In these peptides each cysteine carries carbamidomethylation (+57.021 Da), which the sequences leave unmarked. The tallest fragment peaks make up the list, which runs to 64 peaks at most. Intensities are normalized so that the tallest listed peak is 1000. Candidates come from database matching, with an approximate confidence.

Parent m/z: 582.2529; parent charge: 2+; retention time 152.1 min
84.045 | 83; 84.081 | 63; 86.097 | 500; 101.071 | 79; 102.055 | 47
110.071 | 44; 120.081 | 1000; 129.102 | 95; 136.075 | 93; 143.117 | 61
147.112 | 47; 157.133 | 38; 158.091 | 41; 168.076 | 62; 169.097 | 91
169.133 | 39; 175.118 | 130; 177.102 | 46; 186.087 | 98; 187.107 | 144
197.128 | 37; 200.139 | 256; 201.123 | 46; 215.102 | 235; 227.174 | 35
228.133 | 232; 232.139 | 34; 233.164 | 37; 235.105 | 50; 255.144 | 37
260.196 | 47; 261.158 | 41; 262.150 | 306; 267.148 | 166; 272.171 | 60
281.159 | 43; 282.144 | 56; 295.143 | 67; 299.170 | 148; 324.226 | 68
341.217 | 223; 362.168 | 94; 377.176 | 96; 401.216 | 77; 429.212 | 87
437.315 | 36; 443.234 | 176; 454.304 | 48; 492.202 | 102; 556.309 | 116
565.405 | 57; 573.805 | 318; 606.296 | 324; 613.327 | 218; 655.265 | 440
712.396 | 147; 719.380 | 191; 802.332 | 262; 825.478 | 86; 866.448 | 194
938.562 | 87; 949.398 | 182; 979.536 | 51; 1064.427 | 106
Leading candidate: VDFFYDDSR (very high, 99%)
Elemental formula: C53H70N12O18
Calculated monoisotopic mass: 1162.4931 Da
Mass error: -1.6 ppm
Intensity explained: 38%
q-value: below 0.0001
Matched peaks:
* 120.081 = F immonium
* 136.075 = Y immonium
* 158.091 = y1-NH3
* 175.118 = y1
* 187.107 = a2
* 215.102 = b2
* 262.150 = y2
* 362.168 = b3
* 377.176 = y3
* 492.202 = y4
* 655.265 = y5
* 802.332 = y6
* 949.398 = y7
* 1064.427 = y8
Likely co-fragmented peptide: QGLFLYGNPR/2 at m/z 582.81, with b2 186.087, y2 272.171, b3 299.170, y4 443.234, y5 606.296, y6 719.380, y7 866.448, y8 979.536

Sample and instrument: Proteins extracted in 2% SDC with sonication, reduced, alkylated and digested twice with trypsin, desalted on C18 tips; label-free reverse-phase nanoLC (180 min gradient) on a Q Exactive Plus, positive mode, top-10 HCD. Enzyme used for proteolysis: trypsin. Fragmentation: HCD.